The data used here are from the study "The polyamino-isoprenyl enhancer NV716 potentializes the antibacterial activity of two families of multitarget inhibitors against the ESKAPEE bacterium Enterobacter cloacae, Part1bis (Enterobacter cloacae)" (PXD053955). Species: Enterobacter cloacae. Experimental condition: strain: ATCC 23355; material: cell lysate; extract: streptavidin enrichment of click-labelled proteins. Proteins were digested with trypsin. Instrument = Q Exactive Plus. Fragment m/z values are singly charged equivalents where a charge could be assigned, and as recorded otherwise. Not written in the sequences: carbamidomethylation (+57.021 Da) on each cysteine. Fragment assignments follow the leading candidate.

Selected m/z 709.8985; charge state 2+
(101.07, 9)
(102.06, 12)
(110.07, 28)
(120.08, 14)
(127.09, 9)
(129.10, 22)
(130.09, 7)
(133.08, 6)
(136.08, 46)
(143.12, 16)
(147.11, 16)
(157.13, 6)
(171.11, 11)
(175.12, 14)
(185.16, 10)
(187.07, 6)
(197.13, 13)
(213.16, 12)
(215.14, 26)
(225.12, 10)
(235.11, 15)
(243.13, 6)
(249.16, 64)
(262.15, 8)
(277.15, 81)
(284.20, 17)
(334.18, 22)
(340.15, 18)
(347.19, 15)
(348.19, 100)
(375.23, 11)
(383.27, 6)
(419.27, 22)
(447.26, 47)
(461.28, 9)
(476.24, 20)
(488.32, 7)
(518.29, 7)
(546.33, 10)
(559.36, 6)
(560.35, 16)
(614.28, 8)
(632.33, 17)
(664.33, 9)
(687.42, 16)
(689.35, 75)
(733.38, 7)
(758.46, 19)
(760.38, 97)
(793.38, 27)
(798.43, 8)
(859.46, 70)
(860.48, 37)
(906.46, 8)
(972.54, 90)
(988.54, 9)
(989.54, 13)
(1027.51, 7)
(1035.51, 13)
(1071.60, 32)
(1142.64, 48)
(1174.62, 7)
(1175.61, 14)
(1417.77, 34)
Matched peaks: 348.19 -> b3; 760.38 -> y8; 972.54 -> y10; 277.15 -> b2; 689.35 -> y7; 859.46 -> y9; 249.16 -> a2; 1142.64 -> y12; 447.26 -> b4; 136.08 -> immonium Y; 1071.60 -> y11; 334.18 -> int. YAV; 419.27 -> a4; 129.10 -> y1-H2O; 476.24 -> y4; 284.20 -> int. AVL; 632.33 -> y6; 147.11 -> y1; 143.12 -> int. AV-CO; 560.35 -> b5; 235.11 -> int. YA; 347.19 -> y3; 213.16 -> int. VL; 102.06 -> immonium E; 171.11 -> int. AV; 185.16 -> int. VL-CO; 130.09 -> y1-NH3; 383.27 -> int. AVLV
Putative IDs: {"IYAVLVAGGVEAEK": "99%"}
Modifications: none | Theoretical neutral mass: 1417.7817 Da | Precursor mass error: +0.5 ppm